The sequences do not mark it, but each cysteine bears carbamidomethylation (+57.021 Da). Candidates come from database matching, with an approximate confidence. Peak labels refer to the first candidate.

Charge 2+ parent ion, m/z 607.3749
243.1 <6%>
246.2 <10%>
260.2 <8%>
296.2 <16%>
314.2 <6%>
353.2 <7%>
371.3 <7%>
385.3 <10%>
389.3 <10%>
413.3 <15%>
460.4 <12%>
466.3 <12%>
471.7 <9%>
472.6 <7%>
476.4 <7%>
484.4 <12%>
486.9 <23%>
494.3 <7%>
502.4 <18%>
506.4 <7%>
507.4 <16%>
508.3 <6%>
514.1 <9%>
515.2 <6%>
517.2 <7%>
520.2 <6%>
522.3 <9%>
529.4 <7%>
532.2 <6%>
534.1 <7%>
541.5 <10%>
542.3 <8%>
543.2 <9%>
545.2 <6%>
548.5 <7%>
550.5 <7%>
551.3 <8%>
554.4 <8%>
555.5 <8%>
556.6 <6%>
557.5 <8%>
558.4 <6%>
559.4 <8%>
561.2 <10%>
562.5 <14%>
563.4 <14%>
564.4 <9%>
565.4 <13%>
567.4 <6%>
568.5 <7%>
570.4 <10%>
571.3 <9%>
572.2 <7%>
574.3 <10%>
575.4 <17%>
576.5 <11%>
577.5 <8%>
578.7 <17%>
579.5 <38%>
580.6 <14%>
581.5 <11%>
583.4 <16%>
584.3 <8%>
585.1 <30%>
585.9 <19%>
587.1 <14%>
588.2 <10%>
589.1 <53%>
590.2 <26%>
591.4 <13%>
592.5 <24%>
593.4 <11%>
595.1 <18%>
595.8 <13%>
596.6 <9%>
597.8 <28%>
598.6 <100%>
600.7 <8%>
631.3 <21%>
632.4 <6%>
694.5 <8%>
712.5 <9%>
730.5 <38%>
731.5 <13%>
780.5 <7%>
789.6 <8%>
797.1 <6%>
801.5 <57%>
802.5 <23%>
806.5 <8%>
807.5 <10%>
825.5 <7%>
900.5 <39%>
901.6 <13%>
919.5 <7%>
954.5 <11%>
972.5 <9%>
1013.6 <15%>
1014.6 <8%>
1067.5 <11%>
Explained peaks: y2-NH3 at 243.1 | y2 at 260.2 | b3-H2O at 296.2 | b3 at 314.2 | y3-H2O at 371.3 | a4 at 385.3 | y3 at 389.3 | b4 at 413.3 | b5-H2O at 466.3 | y4 at 502.4 | y9++ at 507.4 | b6-H2O at 565.4 | b6 at 583.4 | b6 isotope at 584.3 | prec-H2O++ at 598.6 | y5 at 631.3 | y5 isotope at 632.4 | b7-H2O at 694.5 | b7 at 712.5 | y6 at 730.5 | y6 isotope at 731.5 | y7 at 801.5 | y7 isotope at 802.5 | b8-H2O at 807.5 | b8 at 825.5 | y8 at 900.5 | y8 isotope at 901.6 | b9 at 954.5 | y9 at 1013.6 | y9 isotope at 1014.6 | b10 at 1067.5
Candidate peptides:
1. LSIVAVELELK	99%
Modified residues: none; Calculated monoisotopic mass: 1212.7329 Da; Matched intensity: 41%; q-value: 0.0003; Specificity: one end was not made by the enzyme; Order taken from the database: L1-S2

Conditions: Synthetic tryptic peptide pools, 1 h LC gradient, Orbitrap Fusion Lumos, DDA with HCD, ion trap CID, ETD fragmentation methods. The sample: run type: standard; material: synthetic tryptic peptide pool. The experiment used CID for fragmentation. The fragment scans are low resolution (about ±0.5 m/z). The peptides are synthetic standards.